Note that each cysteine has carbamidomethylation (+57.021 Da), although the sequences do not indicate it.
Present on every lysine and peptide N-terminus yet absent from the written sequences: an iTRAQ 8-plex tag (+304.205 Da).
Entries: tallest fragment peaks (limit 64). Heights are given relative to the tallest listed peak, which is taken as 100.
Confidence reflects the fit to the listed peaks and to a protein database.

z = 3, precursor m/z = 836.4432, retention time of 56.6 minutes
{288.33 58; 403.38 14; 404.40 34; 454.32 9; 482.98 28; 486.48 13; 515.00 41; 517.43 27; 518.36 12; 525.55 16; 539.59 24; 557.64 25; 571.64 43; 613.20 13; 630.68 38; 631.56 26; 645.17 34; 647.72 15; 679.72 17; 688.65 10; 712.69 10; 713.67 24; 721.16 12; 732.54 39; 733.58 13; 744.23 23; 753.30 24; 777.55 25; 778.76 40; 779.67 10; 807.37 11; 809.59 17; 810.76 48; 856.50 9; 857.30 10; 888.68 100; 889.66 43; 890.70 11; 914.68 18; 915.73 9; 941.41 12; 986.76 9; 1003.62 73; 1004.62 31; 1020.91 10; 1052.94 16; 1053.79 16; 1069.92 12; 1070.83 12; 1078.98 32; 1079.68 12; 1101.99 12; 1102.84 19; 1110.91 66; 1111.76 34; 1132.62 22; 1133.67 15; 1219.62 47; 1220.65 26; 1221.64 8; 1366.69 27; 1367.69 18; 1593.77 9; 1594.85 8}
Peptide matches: {"VLIM[Oxidation]HGGLFSEDGVTLDDIR": "firm"}
Mods: oxidation on M4
Share of listed intensity explained: 65%
Backbone bonds with an ion: 16 of 19
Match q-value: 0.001
Neutral mass: 2506.308 Da
Order not fixed by the main ion series: G13-V14, T15-L16, I19-R20
Peak identities: {"288.33": "y(2)", "403.38": "y(3)", "404.40": "b(1)", "486.48": "b(6)^2", "515.00": "b(7)^2", "517.43": "b(2)", "518.36": "y(4)", "571.64": "b(8)^2", "630.68": "b(3)", "645.17": "b(9)^2", "679.72": "b(10)-H2O^2", "688.65": "b(10)^2", "732.54": "y(6)", "733.58": "y(6) M+1", "744.23": "b(11)-H2O^2", "753.30": "b(11)^2", "777.55": "b(4)", "810.76": "b(12)^2", "888.68": "y(8) or b(14)^2", "914.68": "b(5)", "915.73": "b(5) M+1", "986.76": "b(16)-H2O^2", "1003.62": "y(9)", "1004.62": "y(9) M+1", "1052.94": "y(19)^2 or b(17)^2", "1110.91": "b(18)^2", "1132.62": "y(10)", "1133.67": "y(10) M+1", "1219.62": "y(11)", "1220.65": "y(11) M+1", "1366.69": "y(12)", "1367.69": "y(12) M+1", "1593.77": "y(15)", "1594.85": "y(15) M+1"}

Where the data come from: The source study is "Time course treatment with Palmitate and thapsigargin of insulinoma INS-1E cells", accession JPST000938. The origin of the sample is Rattus rattus. Digestion of the proteins employed trypsin. Setup: LTQ Orbitrap Velos, CID. Fragment tolerance: 0.5 m/z.